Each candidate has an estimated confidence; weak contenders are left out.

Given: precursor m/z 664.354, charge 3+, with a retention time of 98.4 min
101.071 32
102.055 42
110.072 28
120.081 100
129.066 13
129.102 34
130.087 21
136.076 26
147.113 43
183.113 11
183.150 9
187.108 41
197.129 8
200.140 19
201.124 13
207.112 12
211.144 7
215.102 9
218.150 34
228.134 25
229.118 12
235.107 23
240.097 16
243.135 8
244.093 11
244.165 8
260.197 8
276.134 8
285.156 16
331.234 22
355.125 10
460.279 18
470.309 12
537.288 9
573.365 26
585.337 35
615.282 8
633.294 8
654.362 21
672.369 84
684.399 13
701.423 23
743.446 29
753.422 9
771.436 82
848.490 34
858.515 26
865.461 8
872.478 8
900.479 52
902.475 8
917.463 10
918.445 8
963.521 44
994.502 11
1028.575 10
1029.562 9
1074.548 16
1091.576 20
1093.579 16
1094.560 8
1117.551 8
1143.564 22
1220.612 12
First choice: SRLLDSVEQDFQLEIAK
How sure: 99%
Other candidates: n/a
Modified residues: none
Explained intensity: 73%
Cleavages seen: 13 of 16
Source protein: Twinfilin-2 (Twf2, Q9Z0P5)
Protein positions: 277-293
Neutral mass: 1990.040 Da
Peak assignments:
mz,ion
101.07,Q immonium
102.06,E immonium
120.08,F immonium
129.10,y1-H2O
130.09,y1-NH3
147.11,y1
187.11,SV internal
200.14,y2-H2O
201.12,y2-NH3
218.15,y2
229.12,LD internal
243.14,LE internal
244.09,QD internal
276.13,FQ internal
331.23,y3
460.28,y4
470.31,b4
537.29,y9-H2O++
573.37,y5
585.34,b5
654.36,b6-H2O
672.37,b6
684.40,y6-NH3
701.42,y6
743.45,a7
753.42,b7-H2O
771.44,b7
848.49,y7
865.46,y15-H2O++
900.48,b8
963.52,y8
1074.55,y9-NH3
1091.58,y9
1143.56,b10
1220.61,y10

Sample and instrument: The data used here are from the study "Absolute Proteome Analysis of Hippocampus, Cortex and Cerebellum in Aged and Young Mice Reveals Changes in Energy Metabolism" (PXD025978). Sample species: Mus musculus. Experimental condition: strain: C57BL/10J; extract: SDS lysate, MED FASP LysC and trypsin digest. Protein cleavage by trypsin. Spectra were recorded on Q Exactive HF using HCD fragmentation.